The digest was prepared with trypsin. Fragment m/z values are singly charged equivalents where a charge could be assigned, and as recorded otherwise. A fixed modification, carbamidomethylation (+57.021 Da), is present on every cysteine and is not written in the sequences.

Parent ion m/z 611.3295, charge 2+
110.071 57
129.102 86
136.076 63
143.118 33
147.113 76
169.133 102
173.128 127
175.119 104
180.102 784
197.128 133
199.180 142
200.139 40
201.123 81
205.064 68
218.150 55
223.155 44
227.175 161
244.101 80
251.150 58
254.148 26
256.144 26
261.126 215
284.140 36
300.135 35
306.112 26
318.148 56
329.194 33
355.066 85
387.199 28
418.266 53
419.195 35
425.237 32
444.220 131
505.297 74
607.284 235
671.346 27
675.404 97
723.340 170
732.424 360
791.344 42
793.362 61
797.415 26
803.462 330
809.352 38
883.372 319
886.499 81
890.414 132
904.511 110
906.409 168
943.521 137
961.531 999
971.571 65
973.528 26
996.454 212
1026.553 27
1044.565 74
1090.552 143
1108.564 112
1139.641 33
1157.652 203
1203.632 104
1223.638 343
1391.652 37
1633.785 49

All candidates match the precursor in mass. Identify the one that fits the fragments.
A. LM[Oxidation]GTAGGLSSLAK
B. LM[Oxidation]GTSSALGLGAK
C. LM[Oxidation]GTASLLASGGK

The peptide is LM[Oxidation]GTAGGLSSLAK (A).

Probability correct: 99%
Ions assigned:
m/z 147.113: y1
m/z 218.150: y2
m/z 418.266: y4
m/z 505.297: y5
m/z 675.404: y7
m/z 732.424: y8
m/z 803.462: y9
m/z 904.511: y10
m/z 961.531: y11
m/z 1108.564: y12
m/z 261.126: b2
m/z 318.148: b3
m/z 419.195: b4
m/z 129.102: y1-H2O
m/z 200.139: y2-H2O
m/z 201.123: y2-NH3
m/z 886.499: y10-H2O
m/z 943.521: y11-H2O
m/z 1044.565: y12-CH4SO
m/z 1090.552: y12-H2O
m/z 197.128: b2-CH4SO
m/z 254.148: b3-CH4SO
m/z 300.135: b3-H2O
m/z 306.112: internal-M[Oxidation]GT